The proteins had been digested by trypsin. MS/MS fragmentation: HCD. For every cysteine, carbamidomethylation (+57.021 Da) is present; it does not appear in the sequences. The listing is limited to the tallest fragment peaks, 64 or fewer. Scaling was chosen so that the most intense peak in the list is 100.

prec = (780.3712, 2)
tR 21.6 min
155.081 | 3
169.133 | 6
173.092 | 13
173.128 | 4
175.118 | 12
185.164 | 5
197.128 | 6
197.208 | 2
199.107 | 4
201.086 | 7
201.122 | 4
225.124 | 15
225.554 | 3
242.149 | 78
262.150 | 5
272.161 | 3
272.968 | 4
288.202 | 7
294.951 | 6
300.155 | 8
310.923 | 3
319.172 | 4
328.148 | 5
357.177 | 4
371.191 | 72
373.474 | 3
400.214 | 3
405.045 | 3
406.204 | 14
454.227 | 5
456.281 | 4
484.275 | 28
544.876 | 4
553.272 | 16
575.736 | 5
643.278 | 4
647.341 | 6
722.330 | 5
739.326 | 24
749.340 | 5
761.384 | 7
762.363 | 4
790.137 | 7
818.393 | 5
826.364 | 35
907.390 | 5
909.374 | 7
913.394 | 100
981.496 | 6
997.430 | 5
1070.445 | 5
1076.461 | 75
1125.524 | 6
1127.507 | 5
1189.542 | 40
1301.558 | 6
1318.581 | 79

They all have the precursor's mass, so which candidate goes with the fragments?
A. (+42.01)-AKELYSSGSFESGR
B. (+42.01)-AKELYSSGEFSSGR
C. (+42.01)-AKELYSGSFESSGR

B fits best.

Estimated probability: 99%
Assigned peaks: y1 (175.118); y3 (319.172); y4 (406.204); y5 (553.272); y7 (739.326); y8 (826.364); y9 (913.394); y10 (1076.461); y11 (1189.542); y12 (1318.581); b2 (242.149); b3 (371.191); b4 (484.275); b5 (647.341); y12-NH3 (1301.558); b2-NH3 (225.124); a4 (456.281)